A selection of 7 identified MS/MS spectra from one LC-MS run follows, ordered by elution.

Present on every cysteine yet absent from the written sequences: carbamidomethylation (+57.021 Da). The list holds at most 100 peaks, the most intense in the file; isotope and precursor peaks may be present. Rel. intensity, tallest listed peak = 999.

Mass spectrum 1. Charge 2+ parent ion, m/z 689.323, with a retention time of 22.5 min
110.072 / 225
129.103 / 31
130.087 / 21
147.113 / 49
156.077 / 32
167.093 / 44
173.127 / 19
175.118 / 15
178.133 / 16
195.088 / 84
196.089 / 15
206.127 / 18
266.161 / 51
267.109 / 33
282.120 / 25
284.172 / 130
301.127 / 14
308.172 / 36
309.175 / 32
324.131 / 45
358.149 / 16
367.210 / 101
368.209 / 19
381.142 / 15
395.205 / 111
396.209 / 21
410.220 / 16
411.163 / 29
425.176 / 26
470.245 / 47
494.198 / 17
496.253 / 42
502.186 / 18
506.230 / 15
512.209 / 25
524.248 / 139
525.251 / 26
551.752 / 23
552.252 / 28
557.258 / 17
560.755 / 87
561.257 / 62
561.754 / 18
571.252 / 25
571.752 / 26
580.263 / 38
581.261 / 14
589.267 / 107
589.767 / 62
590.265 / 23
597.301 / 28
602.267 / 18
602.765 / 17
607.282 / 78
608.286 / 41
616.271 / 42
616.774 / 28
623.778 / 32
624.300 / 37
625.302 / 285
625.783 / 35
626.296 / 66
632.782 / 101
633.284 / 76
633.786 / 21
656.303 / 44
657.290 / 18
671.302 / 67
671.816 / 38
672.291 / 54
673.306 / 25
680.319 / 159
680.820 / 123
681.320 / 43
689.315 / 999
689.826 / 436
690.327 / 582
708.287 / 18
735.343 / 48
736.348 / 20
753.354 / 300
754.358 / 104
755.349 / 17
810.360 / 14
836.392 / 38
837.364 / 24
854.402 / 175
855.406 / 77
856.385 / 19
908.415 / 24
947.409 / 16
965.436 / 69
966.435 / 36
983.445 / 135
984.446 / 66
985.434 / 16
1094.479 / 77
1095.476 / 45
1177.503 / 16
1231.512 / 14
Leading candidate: LSGHETPGEGEHK
ID confidence: confident
Cleavages seen: 11 of 12 | Precursor neutral mass: 1376.631 Da
Peak assignments: 110.072: H immonium, 129.103: y1-H2O, 130.087: y1-NH3, 147.113: y1, 167.093: internal GH-CO, 173.127: a2, 195.088: internal GH, 196.089: internal GH+i, 266.161: y2-H2O, 267.109: internal HE, 282.120: internal SGH, 284.172: y2, 324.131: internal GHE, 367.210: a4, 395.205: b4, 396.209: b4+i, 411.163: internal SGHE, 425.176: internal GHET, 496.253: a5, 524.248: b5, 525.251: b5+i, 551.752: y10-H2O²⁺, 552.252: y10-H2O²⁺+i, 560.755: y10²⁺, 561.257: y10²⁺+i, 561.754: y10²⁺+2i, 580.263: y11-H2O²⁺, 589.267: y11²⁺, 589.767: y11²⁺+i, 590.265: y11²⁺+2i, 607.282: b6-H2O, 608.286: b6-H2O+i, 616.271: b12²⁺, 616.774: b12²⁺+i, 623.778: y12-H2O²⁺, 632.782: y12²⁺, 633.284: y12²⁺+i, 633.786: y12²⁺+2i, 656.303: y6, 680.319: precursor-H2O²⁺, 680.820: precursor-H2O²⁺+i, 681.320: precursor-H2O²⁺+2i, 735.343: y7-H2O, 736.348: y7-H2O+i, 753.354: y7, 754.358: y7+i, 836.392: y8-H2O, 854.402: y8, 855.406: y8+i, 908.415: b9, 965.436: b10, 966.435: b10+i, 983.445: y9, 984.446: y9+i, 1094.479: b11, 1095.476: b11+i

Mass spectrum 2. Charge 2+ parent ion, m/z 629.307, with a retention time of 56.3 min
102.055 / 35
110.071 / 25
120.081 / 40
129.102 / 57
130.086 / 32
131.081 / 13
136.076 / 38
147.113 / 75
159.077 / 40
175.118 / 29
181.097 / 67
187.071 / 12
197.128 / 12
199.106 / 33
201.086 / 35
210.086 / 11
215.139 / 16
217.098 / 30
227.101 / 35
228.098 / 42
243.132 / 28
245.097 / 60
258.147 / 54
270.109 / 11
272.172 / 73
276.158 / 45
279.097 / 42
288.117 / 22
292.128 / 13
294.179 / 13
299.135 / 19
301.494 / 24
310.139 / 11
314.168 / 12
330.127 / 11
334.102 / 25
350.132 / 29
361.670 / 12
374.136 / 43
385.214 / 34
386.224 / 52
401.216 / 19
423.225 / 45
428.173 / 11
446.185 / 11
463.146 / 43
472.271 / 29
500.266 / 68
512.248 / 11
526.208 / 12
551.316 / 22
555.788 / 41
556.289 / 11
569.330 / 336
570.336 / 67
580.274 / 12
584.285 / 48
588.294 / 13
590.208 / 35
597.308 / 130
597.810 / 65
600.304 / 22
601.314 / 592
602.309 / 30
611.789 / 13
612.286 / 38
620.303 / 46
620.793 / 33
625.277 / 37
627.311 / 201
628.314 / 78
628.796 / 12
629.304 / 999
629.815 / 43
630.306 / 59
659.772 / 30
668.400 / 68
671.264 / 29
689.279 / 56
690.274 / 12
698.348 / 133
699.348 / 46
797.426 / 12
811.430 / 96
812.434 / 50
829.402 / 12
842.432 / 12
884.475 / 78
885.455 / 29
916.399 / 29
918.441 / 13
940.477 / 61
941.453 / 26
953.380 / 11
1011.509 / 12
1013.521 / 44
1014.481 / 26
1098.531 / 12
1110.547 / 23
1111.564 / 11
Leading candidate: ASSAELAPEEPR picked at isotope +1
ID confidence: probable
Cleavages seen: 9 of 11 | Precursor neutral mass: 1256.599 Da (M+1 peak)
Peak assignments: 102.055: E immonium, 131.081: a2, 159.077: b2, 175.118: y1, 228.098: b3-H2O, 270.109: internal SAE-H2O, 272.172: y2, 288.117: internal SAE, 299.135: b4-H2O, 401.216: y3, 428.173: b5-H2O, 446.185: b5, 512.248: y4-H2O, 584.285: y11-H2O²⁺, 620.303: precursor-NH3²⁺, 627.311: y5, 628.314: y5+i, 698.348: y6, 699.348: y6+i, 811.430: y7, 812.434: y7+i, 940.477: y8, 1011.509: y9, 1098.531: y10

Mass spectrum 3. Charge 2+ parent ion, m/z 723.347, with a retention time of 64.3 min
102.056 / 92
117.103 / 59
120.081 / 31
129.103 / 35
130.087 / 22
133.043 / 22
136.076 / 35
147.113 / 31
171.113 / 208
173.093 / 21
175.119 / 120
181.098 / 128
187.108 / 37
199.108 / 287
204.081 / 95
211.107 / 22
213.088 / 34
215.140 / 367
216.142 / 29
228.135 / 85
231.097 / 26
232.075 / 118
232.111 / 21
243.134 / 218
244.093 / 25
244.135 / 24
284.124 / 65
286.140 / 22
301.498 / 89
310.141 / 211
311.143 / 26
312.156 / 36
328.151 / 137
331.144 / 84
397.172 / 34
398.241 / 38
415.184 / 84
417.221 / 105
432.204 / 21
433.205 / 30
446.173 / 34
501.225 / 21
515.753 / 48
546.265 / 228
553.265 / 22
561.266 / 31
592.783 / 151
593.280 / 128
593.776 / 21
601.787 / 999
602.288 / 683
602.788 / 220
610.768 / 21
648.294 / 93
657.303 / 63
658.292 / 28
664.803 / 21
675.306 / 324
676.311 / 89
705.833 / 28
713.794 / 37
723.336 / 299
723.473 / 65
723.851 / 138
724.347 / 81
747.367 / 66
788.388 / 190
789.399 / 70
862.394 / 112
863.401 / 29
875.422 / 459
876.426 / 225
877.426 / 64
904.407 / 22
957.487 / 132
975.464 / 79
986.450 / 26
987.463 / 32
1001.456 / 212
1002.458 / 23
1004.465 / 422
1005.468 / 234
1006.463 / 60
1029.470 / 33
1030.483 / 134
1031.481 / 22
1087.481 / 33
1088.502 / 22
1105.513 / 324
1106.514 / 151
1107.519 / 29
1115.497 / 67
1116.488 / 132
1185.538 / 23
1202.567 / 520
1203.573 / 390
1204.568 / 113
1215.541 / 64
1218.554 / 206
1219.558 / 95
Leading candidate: LEPTESLEENQR picked at isotope +1
ID confidence: probable
Cleavages seen: 9 of 11 | Precursor neutral mass: 1444.679 Da (M+1 peak)
Peak assignments: 102.056: E immonium, 171.113: internal PT-CO, 175.119: y1, 181.098: internal PT-H2O, 199.108: internal PT, 213.088: internal TE-H2O, 215.140: a2, 216.142: a2+i, 231.097: internal TE, 243.134: b2, 244.093: internal EN, 244.135: b2+i, 310.141: internal EPT-H2O, 311.143: internal EPT-H2O+i, 328.151: internal EPT, 415.184: internal PTES, 417.221: y3, 546.265: y4, 553.265: y9²⁺, 592.783: y10-H2O²⁺, 593.280: y10-H2O²⁺+i, 593.776: y10-H2O²⁺+2i, 601.787: y10²⁺, 602.288: y10²⁺+i, 602.788: y10²⁺+2i, 675.306: y5, 676.311: y5+i, 788.388: y6, 875.422: y7, 876.426: y7+i, 877.426: y7+2i, 986.450: y8-H2O, 1004.465: y8, 1005.468: y8+i, 1006.463: y8+2i, 1105.513: y9, 1106.514: y9+i, 1107.519: y9+2i, 1185.538: y10-NH3, 1202.567: y10, 1203.573: y10+i, 1204.568: y10+2i

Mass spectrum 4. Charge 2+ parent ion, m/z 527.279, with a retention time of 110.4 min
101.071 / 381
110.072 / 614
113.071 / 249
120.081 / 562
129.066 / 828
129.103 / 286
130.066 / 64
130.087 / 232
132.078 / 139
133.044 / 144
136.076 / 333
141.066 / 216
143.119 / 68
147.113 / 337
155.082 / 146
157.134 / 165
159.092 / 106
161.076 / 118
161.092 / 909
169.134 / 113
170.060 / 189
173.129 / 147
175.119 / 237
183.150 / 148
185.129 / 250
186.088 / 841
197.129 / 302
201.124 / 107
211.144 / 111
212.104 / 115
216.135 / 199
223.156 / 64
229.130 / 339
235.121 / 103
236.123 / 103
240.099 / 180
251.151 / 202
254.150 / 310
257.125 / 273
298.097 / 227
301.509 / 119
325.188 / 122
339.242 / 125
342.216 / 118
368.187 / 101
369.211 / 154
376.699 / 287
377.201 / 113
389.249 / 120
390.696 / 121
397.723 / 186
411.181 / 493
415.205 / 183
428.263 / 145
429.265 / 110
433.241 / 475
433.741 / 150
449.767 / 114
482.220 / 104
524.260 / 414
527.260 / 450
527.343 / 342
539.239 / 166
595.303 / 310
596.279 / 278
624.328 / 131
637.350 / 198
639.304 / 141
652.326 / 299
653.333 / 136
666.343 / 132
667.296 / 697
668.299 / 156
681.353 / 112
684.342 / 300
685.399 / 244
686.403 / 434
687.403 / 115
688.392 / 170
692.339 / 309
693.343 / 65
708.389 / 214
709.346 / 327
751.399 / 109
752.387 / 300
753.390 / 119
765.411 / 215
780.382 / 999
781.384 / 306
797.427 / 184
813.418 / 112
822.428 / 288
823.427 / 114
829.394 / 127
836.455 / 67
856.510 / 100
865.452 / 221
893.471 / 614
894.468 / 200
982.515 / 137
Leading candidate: AGGALCHILAA
ID confidence: confident
Cleavages seen: 8 of 10 | Precursor neutral mass: 1052.543 Da
Peak assignments: 101.071: a2, 110.072: H immonium, 129.066: b2, 133.044: C(cam) immonium, 161.092: y2, 186.088: b3, 229.130: a4, 257.125: b4, 390.696: b8²⁺, 411.181: internal LCH, 482.220: internal ALCH, 639.304: a7, 667.296: b7, 668.299: b7+i, 684.342: y6, 752.387: a8, 753.390: a8+i, 780.382: b8, 781.384: b8+i, 797.427: y7, 893.471: b9, 894.468: b9+i, 982.515: y10

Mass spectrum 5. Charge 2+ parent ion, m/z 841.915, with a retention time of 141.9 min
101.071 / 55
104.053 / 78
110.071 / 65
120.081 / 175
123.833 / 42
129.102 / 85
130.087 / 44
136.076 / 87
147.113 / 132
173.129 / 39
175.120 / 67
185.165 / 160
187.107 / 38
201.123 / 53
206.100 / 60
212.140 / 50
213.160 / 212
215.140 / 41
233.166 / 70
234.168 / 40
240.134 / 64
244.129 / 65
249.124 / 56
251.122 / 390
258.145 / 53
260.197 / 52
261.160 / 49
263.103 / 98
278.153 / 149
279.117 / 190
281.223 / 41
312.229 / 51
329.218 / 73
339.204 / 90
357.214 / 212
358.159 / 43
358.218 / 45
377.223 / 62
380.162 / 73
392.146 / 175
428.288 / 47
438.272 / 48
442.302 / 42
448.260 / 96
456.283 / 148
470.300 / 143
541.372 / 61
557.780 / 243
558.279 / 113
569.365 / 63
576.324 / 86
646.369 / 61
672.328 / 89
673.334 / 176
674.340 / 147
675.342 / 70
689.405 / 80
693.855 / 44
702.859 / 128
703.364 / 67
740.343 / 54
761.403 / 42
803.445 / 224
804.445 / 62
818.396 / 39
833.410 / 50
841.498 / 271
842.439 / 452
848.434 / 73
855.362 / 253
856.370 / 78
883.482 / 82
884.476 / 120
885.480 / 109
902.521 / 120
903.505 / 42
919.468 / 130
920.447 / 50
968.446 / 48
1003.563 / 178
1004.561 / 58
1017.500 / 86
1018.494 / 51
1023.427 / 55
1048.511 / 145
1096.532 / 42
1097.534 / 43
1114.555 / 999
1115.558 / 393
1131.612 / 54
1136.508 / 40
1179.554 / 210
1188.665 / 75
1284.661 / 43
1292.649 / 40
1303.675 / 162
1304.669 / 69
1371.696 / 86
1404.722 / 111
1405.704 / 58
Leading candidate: MFTN[Deamidated]GQTVNLQAVMK
ID confidence: confident
Cleavages seen: 12 of 14 | Precursor neutral mass: 1681.815 Da
Peak assignments: 101.071: Q immonium, 104.053: M immonium, 120.081: F immonium, 129.102: y1-H2O, 130.087: y1-NH3, 147.113: y1, 251.122: a2, 278.153: y2, 279.117: b2, 377.223: y3, 380.162: b3, 448.260: y4, 576.324: y5, 689.405: y6, 693.855: y13-H2O²⁺, 702.859: y13²⁺, 703.364: y13²⁺+i, 803.445: y7, 804.445: y7+i, 833.410: precursor-NH3²⁺, 902.521: y8, 1003.563: y9, 1004.561: y9+i, 1131.612: y10, 1303.675: y12, 1304.669: y12+i, 1404.722: y13

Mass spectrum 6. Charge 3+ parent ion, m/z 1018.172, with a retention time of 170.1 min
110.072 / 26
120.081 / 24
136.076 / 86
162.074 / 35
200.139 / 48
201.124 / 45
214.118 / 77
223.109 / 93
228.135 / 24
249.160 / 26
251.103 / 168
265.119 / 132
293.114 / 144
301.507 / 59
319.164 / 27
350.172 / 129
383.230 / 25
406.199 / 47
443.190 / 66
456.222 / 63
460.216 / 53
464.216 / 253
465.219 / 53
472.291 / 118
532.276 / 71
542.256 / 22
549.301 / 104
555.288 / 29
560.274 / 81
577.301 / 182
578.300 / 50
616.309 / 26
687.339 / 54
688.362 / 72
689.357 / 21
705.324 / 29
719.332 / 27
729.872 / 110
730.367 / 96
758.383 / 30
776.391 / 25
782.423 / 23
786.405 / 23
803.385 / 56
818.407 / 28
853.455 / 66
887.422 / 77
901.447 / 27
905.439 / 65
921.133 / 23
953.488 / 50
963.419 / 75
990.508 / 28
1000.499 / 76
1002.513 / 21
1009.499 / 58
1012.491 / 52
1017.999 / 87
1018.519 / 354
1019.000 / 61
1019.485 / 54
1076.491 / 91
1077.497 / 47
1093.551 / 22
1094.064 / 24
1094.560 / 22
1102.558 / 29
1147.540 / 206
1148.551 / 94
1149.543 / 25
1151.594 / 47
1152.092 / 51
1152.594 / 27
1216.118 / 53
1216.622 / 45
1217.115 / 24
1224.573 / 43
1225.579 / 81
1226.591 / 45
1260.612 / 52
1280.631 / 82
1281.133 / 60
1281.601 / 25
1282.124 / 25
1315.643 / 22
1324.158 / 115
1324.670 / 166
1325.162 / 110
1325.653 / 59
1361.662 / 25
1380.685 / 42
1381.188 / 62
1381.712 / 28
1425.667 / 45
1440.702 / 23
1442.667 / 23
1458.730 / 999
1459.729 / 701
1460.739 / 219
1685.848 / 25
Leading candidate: EYLSEEVQAVHAHTTYDLIANIVHDGK
ID confidence: confident
Cleavages seen: 12 of 26 | Precursor neutral mass: 3051.494 Da
Peak assignments: 110.072: H immonium, 136.076: Y immonium, 265.119: a2, 293.114: b2, 319.164: y3, 406.199: b3, 456.222: y4, 555.288: y5, 729.872: y13²⁺, 730.367: y13²⁺+i, 782.423: y7, 853.455: y8, 1002.513: y18²⁺, 1012.491: precursor-NH3³⁺, 1093.551: y20-NH3²⁺, 1151.594: y21²⁺, 1152.092: y21²⁺+i, 1152.594: y21²⁺+2i, 1216.118: y22²⁺, 1216.622: y22²⁺+i, 1217.115: y22²⁺+2i, 1280.631: y23²⁺, 1281.133: y23²⁺+i, 1315.643: y24-NH3²⁺, 1324.158: y24²⁺, 1324.670: y24²⁺+i, 1325.162: y24²⁺+2i, 1325.653: y24²⁺+3i, 1380.685: y25²⁺, 1381.188: y25²⁺+i, 1458.730: y13, 1459.729: y13+i, 1460.739: y13+2i

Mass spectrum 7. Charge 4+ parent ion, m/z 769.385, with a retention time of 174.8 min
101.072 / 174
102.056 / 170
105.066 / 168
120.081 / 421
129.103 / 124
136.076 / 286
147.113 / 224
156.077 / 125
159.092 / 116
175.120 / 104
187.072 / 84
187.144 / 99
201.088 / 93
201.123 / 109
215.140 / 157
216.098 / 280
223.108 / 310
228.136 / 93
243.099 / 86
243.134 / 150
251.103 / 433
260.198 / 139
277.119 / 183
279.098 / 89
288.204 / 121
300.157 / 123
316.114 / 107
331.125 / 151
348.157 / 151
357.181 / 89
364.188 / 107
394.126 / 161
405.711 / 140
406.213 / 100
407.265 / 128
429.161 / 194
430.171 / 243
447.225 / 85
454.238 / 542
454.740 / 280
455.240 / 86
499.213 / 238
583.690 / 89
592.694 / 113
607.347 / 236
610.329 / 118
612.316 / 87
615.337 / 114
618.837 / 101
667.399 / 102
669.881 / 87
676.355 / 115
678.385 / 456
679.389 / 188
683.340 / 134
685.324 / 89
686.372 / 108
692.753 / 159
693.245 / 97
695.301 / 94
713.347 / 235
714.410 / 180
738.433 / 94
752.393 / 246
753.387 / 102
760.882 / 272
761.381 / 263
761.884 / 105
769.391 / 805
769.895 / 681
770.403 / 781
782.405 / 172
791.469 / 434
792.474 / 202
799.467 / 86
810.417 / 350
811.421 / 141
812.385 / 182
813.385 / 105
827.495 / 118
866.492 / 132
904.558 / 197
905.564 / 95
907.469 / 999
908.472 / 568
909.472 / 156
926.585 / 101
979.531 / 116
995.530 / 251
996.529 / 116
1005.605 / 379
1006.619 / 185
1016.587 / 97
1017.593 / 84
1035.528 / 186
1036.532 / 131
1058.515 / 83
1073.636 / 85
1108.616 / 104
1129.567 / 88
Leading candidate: SYIEGYVPSQADIAVFEAVGAPPPAELFH
ID confidence: probable
Cleavages seen: 7 of 28 | Precursor neutral mass: 3073.511 Da
Peak assignments: 101.072: Q immonium, 102.056: E immonium, 120.081: F immonium, 136.076: Y immonium, 156.077: y1, 223.108: a2, 228.136: internal AVG, 251.103: b2, 300.157: internal IEG, 348.157: internal FEA, 357.181: internal EAVG, 364.188: b3, 405.711: y7²⁺, 406.213: y7²⁺+i, 447.225: internal YVPS, 454.238: y8²⁺, 454.740: y8²⁺+i, 455.240: y8²⁺+2i, 499.213: internal PSQAD, 695.301: b6-H2O, 810.417: y7, 811.421: y7+i, 812.385: b7, 813.385: b7+i, 907.469: y8, 908.472: y8+i, 909.472: y8+2i, 1035.528: y10, 1036.532: y10+i

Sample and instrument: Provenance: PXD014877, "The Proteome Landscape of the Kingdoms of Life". Peptides were produced with trypsin as the protease. Peptides were fragmented with HCD and the spectra were recorded on Q Exactive.